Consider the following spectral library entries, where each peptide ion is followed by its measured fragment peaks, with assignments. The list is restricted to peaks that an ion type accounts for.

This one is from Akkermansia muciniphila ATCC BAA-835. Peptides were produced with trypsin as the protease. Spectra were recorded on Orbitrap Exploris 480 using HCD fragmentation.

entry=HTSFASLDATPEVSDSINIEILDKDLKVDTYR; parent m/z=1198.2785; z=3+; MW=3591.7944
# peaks
picco 110.071 int. 54 <imm. H>
picco 175.119 int. 13 <y1>
picco 239.114 int. 96 <b2>
picco 439.230 int. 56 <y3>
picco 455.202 int. 11 <b4-18>
picco 473.216 int. 19 <b4>
picco 526.239 int. 10 <b5-18>
picco 544.252 int. 43 <b5>
picco 554.256 int. 21 <y4>
picco 569.317 int. 41 <y9(2+)>
picco 613.271 int. 15 <b6-18>
picco 631.284 int. 20 <b6>
picco 653.327 int. 21 <y5>
picco 683.372 int. 16 <y11(2+)>
picco 726.356 int. 24 <b7-18>
picco 739.916 int. 18 <y12(2+)>
picco 744.367 int. 30 <b7>
picco 781.424 int. 17 <y6>
picco 804.433 int. 13 <y13(2+)>
picco 814.367 int. 10 <b16-18(2+)>
picco 859.396 int. 48 <b8>
picco 894.508 int. 40 <y7>
picco 918.000 int. 17 <y15(2+)>
picco 930.429 int. 37 <b9>
picco 1009.536 int. 26 <y8>
picco 1013.469 int. 30 <b10-18>
picco 1018.058 int. 27 <y17(2+)>
picco 1031.480 int. 87 <b10>
picco 1119.088 int. 15 <y19(2+)>
picco 1137.625 int. 32 <y9>
picco 1168.609 int. 11 <y20(2+)>
picco 1192.267 int. 100 <precursor-18(3+)>
picco 1252.645 int. 32 <y10>
picco 1257.581 int. 11 <b12>
picco 1281.675 int. 96 <y22(2+)>
picco 1332.201 int. 29 <y23(2+)>
picco 1356.643 int. 14 <b13>
picco 1365.743 int. 29 <y11>
picco 1367.721 int. 41 <y24(2+)>
picco 1425.236 int. 38 <y25(2+)>
picco 1481.780 int. 16 <y26(2+)>
picco 1525.284 int. 28 <y27(2+)>
picco 1560.802 int. 13 <y28(2+)>
picco 1607.860 int. 19 <y13>
picco 1677.850 int. 25 <y30(2+)>
//
How sure: 0.99